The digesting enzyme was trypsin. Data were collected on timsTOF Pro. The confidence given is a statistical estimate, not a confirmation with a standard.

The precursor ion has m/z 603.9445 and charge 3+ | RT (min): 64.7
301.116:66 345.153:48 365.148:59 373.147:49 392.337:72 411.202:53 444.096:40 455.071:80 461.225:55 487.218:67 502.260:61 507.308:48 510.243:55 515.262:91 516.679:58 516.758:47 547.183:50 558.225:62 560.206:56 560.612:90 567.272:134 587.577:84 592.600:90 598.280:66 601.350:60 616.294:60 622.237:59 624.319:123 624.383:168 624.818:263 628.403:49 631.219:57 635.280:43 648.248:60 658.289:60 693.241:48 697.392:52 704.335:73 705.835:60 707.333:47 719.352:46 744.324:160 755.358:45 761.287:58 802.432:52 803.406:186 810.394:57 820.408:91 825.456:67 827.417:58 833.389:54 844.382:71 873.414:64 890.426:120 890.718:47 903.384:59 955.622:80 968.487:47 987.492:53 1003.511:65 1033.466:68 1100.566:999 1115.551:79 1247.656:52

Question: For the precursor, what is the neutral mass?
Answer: 1808.812 Da, obtained as 3 × (m/z − 1.00728).

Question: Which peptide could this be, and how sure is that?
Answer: {"DGQDFFPLSVHYQEK": "99%"}

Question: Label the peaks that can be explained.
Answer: 567.27 = y4 | 704.34 = y5 | 803.41 = y6 | 890.43 = y7 | 1003.51 = y8 | 502.26 = y8^2 | 1100.57 = y9 | 1247.66 = y10 | 624.32 = y10^2 | 755.36 = y12^2 | 301.12 = b3 | 873.41 = y7-NH3 | 810.39 = y13-H2O^2 | 693.24 = b6-NH3 | 903.38 = b8-NH3 | 598.28 = precursor-NH3^3 | 558.23 = internal-HYQE

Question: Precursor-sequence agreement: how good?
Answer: The error is -14.0 ppm, given a calculated m/z of 603.9529.

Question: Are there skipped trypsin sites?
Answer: Count: 0.